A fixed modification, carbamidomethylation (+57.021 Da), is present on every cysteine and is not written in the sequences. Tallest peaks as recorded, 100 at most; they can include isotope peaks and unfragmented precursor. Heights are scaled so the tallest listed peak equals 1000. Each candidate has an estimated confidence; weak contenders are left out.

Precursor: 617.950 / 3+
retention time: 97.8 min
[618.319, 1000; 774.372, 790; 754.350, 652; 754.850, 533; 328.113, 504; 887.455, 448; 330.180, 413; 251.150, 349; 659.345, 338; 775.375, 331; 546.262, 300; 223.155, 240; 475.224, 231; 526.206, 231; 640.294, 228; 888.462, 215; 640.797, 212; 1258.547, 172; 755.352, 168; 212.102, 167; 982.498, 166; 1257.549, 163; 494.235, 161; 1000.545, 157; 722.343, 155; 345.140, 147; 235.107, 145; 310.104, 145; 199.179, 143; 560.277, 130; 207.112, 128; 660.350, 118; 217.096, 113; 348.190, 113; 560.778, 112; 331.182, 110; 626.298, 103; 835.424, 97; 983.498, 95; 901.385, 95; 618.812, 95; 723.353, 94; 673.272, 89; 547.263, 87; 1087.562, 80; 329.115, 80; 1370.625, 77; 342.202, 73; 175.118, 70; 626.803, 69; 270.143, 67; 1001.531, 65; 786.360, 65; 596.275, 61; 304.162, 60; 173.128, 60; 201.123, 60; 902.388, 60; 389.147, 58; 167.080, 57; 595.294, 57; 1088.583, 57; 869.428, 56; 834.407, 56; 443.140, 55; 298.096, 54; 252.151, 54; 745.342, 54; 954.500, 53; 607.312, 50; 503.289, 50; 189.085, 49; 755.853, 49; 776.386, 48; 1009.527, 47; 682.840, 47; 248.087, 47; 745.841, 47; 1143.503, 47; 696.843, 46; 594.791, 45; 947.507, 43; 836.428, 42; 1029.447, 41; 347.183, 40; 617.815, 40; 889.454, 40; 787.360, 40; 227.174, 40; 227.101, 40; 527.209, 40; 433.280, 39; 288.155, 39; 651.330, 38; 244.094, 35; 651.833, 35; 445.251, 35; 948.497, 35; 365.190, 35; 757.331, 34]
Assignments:
223.155: a2
248.087: y2
251.150: b2
252.151: b2 M+1
304.162: b5 2+
328.113: y3-NH3
329.115: y3-NH3 M+1
342.202: internal IDL
345.140: y3
347.183: b3-H2O
365.190: b3
389.147: internal CID
443.140: y4-NH3
494.235: b4
526.206: internal HCID
527.209: internal HCID M+1
560.277: b9 2+
560.778: b9 2+ M+1
607.312: b5
640.294: b10 2+
640.797: b10 2+ M+1
696.843: b11 2+
722.343: b6
745.342: b12-H2O 2+
745.841: b12-H2O 2+ M+1
754.350: b12 2+
754.850: b12 2+ M+1
755.352: b12 2+ M+2
755.853: b12 2+ M+3
835.424: b7
836.428: b7 M+1
954.500: a8
982.498: b8
983.498: b8 M+1
Sequences that fit:
1. HLNEIDLFHCIDPND, probability 0.99
Elemental formula: C80H118N22O27S
Backbone bonds with an ion: 12 of 14
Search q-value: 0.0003
Observed mass: 1850.828 Da
Residues the ladder does not order: H1-L2, N14-D15

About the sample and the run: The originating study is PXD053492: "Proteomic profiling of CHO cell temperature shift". The biological source of the sample is Cricetulus griseus. Conditions of this sample: strain: CHO-K1 (monoclonal antibody producing); material: cells; medium: SFM-II; treatment: temperature shift to 31 °C. Digestion enzyme: trypsin. The instrument in this experiment was Orbitrap Eclipse; ions were fragmented by HCD.